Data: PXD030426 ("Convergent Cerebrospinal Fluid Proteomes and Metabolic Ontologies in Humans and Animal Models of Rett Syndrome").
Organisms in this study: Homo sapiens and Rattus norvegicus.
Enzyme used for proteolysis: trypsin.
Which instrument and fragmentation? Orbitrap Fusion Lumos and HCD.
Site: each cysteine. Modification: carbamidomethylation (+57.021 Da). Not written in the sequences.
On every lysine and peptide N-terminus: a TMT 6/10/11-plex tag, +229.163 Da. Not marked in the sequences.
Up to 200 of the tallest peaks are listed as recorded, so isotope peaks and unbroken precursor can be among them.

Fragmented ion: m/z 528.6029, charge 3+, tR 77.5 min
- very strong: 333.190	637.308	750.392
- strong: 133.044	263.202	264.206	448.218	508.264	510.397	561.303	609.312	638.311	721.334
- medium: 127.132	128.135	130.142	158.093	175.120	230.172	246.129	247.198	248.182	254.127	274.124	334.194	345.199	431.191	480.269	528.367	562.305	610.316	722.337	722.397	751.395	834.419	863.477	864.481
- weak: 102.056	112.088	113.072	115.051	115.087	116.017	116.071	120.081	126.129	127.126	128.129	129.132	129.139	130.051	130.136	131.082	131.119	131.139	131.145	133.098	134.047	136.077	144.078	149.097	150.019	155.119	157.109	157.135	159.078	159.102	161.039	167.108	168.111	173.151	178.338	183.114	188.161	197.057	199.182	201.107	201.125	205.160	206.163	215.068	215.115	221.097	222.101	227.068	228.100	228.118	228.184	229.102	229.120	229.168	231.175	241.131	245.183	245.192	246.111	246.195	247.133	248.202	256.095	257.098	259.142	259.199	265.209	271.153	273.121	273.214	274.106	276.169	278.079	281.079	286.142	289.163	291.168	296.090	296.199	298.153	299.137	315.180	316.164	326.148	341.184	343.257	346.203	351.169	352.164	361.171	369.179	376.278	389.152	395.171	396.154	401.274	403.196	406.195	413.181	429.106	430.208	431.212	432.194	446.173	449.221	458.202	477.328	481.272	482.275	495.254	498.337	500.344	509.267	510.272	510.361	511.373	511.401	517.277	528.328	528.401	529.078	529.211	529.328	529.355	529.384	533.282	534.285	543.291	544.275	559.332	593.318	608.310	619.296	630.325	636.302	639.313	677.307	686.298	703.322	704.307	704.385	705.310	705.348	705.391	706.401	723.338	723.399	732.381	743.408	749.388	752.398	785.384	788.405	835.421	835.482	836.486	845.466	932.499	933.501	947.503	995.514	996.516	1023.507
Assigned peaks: {"102.056": "Imm-E", "112.088": "Imm-R-NH3", "126.129": "reporter ion", "127.126": "reporter ion", "127.132": "reporter ion", "128.129": "reporter ion", "128.135": "reporter ion", "129.132": "reporter ion", "129.139": "reporter ion", "130.136": "reporter ion", "130.142": "reporter ion", "131.082": "internal GT-CO", "131.139": "reporter ion", "131.145": "reporter ion", "133.044": "Imm-C(cam)", "134.047": "Imm-C(cam) M+1", "136.077": "Imm-Y", "157.109": "y1-H2O", "158.093": "y1-NH3", "159.078": "internal GT", "175.120": "y1", "201.125": "internal LD-CO", "229.120": "internal LD", "230.172": "cleaved tag", "231.175": "cleaved tag M+1", "246.129": "internal LC-CO", "247.133": "internal LC-CO M+1", "256.095": "internal DGT-H2O", "259.142": "y2-NH3", "274.106": "internal DGT", "274.124": "internal LC", "276.169": "y2", "286.142": "internal LDG", "315.180": "y3-H2O", "316.164": "y3-NH3", "333.190": "y3", "334.194": "y3 M+1", "345.199": "b1", "346.203": "b1 M+1", "352.164": "y6-H2O^2+", "361.171": "y6^2+", "389.152": "internal CLD", "430.208": "y4-H2O", "431.191": "y4-NH3", "431.212": "y4-H2O M+1", "432.194": "y4-NH3 M+1", "446.173": "internal CLDG", "448.218": "y4", "449.221": "y4 M+1", "480.269": "a2", "481.272": "a2 M+1", "482.275": "a2 M+2", "508.264": "b2", "509.267": "b2 M+1", "510.272": "b2 M+2", "543.291": "y5-H2O", "544.275": "y5-NH3", "561.303": "y5", "562.305": "y5 M+1", "609.312": "a3", "610.316": "a3 M+1", "619.296": "b3-H2O", "637.308": "b3", "638.311": "b3 M+1", "639.313": "b3 M+2", "703.322": "y6-H2O", "704.307": "y6-NH3", "705.310": "y6-NH3 M+1", "721.334": "y6", "722.337": "y6 M+1", "722.397": "a4", "723.338": "y6 M+2", "723.399": "a4 M+1", "732.381": "b4-H2O", "750.392": "b4", "751.395": "b4 M+1", "752.398": "b4 M+2", "834.419": "y7", "835.421": "y7 M+1", "835.482": "a5", "836.486": "a5 M+1", "845.466": "b5-H2O", "863.477": "b5", "864.481": "b5 M+1", "947.503": "y8", "995.514": "a6", "996.516": "a6 M+1", "1023.507": "b6"}
Candidates:
1. DYELLCLDGTR (0.99)
Molecular formula: C65[13C]4H111N16[15N]O23S; Calculated mass: 1582.7864 Da; Precursor mass error: +0.3 ppm; Explained intensity: 74%; Protein: Serotransferrin (TF, P02787); Location: 577-587; Stretches of unproven order: none